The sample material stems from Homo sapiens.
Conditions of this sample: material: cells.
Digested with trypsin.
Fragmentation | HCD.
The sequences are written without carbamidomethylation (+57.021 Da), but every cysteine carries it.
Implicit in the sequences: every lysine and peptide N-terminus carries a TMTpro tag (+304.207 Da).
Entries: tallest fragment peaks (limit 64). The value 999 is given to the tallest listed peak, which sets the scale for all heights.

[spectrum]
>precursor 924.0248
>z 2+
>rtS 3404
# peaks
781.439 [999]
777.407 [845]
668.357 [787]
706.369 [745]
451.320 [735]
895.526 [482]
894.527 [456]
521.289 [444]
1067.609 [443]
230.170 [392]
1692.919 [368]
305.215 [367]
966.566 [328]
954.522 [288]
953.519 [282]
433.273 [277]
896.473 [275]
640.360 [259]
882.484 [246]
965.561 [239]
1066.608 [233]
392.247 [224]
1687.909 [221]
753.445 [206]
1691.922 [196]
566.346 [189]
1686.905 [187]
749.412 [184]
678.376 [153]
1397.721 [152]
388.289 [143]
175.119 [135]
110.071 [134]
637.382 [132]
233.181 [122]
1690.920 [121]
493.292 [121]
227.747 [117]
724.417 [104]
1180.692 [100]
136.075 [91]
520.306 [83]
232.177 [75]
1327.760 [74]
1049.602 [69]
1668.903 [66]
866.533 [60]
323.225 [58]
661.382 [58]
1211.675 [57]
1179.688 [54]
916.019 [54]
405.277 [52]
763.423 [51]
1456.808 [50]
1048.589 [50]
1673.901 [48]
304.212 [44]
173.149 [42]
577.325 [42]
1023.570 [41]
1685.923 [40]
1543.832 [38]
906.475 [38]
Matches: {"SEFILATGSADK": "near certain, 99%"}
Molecular formula: C70[13C]14H137N15[15N]4O26; Mass error: +0.9 ppm; Intensity explained: 51%; Bonds covered: 11 of 11; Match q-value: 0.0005; Precursor neutral mass: 1846.035 Da; Peptide ends: one end was not made by the enzyme; Residues whose order the peaks leave open: none
Matched peaks: 305.215 is intact tag | 392.247 is b1 | 451.320 is y1 | 493.292 is a2 | 521.289 is b2 | 566.346 is y2 | 637.382 is y3 | 640.360 is a3 | 668.357 is b3 | 724.417 is y4 | 753.445 is a4 | 763.423 is b4-H2O | 781.439 is b4 | 866.533 is a5 | 882.484 is y6 | 894.527 is b5 | 895.526 is b5 iso1 | 953.519 is y7 | 954.522 is y7 iso1 | 965.561 is b6 | 1048.589 is b7-H2O | 1066.608 is b7 | 1179.688 is y9